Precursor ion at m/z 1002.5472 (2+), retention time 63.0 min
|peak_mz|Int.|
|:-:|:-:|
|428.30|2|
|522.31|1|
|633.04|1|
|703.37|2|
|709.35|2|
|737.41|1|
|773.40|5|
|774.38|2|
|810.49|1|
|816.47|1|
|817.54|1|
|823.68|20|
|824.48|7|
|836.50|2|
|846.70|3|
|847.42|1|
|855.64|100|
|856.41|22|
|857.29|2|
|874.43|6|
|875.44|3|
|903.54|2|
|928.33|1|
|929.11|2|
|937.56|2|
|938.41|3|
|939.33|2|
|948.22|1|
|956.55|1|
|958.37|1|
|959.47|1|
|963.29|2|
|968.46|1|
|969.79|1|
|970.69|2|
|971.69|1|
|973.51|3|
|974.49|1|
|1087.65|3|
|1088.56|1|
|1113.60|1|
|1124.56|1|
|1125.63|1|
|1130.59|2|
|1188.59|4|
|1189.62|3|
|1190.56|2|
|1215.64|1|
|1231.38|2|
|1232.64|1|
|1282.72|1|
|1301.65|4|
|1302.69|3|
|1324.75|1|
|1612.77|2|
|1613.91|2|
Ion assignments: y4+ at 428.30, y7+ at 773.40, y8+ at 874.43, y9+ at 973.51, y10+ at 1087.65, y11+ at 1188.59, y12+ at 1301.65, y16++ at 855.64, b6+ at 703.37, b10+ at 1130.59, y7+ iso1 at 774.38, y8+ iso1 at 875.44, y9+ iso1 at 974.49, y10+ iso1 at 1088.56, y11+ iso1 at 1189.62, y12+ iso1 at 1302.69
Candidate: FFPPTIITNVTPTM(ox)PIAK - near certain
Calculated mass: 2003.0802 Da; Mass error: -0.2 ppm; Backbone bonds with an ion: 8 of 17; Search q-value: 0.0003; Observed mass: 2003.080 Da; Residues whose order the peaks leave open: P3-I6, P12-M14, P15-K18

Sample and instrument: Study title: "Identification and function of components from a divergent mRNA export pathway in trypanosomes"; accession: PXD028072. Origin (species): Trypanosoma cruzi Dm28c. The sample: strain: Dm28c; genotype: wild type. Peptides were produced with trypsin as the protease. Spectrometer: LTQ Orbitrap XL ETD. Fragment m/z values are accurate only to about 0.5.